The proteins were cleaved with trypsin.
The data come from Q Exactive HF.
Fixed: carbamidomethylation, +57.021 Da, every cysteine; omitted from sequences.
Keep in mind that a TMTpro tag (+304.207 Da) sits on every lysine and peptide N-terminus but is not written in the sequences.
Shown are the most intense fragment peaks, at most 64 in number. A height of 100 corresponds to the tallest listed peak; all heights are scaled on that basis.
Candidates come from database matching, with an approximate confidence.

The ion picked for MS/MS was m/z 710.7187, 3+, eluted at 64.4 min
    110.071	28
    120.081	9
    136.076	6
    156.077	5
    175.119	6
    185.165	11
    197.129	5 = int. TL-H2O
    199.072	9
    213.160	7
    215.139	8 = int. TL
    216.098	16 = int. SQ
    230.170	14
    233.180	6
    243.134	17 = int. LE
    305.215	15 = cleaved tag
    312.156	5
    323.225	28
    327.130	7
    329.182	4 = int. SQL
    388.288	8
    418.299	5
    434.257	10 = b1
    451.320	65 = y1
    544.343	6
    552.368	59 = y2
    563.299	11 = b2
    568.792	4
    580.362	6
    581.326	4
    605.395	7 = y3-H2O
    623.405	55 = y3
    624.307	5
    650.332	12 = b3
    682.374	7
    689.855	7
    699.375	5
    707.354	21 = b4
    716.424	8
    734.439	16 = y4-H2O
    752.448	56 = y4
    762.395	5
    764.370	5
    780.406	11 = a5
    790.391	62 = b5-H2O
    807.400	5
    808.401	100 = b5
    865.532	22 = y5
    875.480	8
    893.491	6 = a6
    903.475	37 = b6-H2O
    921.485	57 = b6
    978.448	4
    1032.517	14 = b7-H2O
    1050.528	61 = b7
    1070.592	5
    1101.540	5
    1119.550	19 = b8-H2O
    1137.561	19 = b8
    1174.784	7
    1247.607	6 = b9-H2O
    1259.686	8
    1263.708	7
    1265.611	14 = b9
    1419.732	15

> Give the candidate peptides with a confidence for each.
EESGTLESQLEATK
Estimated confidence: almost certain

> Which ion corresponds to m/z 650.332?
You are looking at b3 at m/z 650.332, which corresponds to the first 3 residues (EES), charge 1+.

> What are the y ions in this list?
y1, y2, y3, y4 and y5.

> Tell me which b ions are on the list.
b1, b2, b3, b4, b5, b6, b7, b8 and b9.

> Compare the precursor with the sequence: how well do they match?
The theoretical m/z is 710.7189, which gives an error of -0.3 ppm.